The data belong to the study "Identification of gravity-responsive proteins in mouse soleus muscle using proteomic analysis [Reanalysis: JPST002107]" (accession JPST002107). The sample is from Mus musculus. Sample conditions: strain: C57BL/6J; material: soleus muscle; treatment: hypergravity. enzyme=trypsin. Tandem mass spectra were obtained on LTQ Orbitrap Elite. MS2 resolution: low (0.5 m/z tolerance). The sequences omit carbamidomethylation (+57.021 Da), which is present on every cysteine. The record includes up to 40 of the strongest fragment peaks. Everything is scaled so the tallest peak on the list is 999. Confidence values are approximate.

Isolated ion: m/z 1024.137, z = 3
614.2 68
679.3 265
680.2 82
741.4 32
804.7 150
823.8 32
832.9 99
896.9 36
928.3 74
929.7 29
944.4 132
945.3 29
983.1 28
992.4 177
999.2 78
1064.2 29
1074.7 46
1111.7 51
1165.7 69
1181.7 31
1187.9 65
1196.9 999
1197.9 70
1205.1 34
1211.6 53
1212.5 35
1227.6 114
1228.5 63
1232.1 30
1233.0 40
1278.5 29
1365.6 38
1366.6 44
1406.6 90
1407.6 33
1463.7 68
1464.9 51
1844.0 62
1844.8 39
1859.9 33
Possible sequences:
  GLP(+15.99)GPP(+15.99)GAP(+15.99)GPQGFQGPP(+15.99)GEPGEP(+15.99)GGSGPMGPR (confidence 15%)
  GLP(+15.99)GPP(+15.99)GAP(+15.99)GPQGFQGPPGEP(+15.99)GEP(+15.99)GGSGPMGPR (confidence 5%)
  GLP(+15.99)GPP(+15.99)GAP(+15.99)GPQGFQGPPGEPGEP(+15.99)GGSGPM(+15.99)GPR (confidence 5%)
The peaks do not settle the modification site.
Explained peaks, taking the likeliest candidate: y6 = 614.2, y13 = 1211.6, y17++ = 804.7, y18++ = 832.9, y19++ = 896.9, y23++ = 1111.7, y25++ = 1196.9, y26++ = 1232.1, y29++ = 1365.6, b8 = 679.3, b12 = 1074.7, b14 = 1278.5, b15 = 1406.6, b16 = 1463.7, b20 = 1859.9, y8-NH3 = 741.4, y18-H2O++ = 823.8, b8 M+1 = 680.2, y13 M+1 = 1212.5, b15 M+1 = 1407.6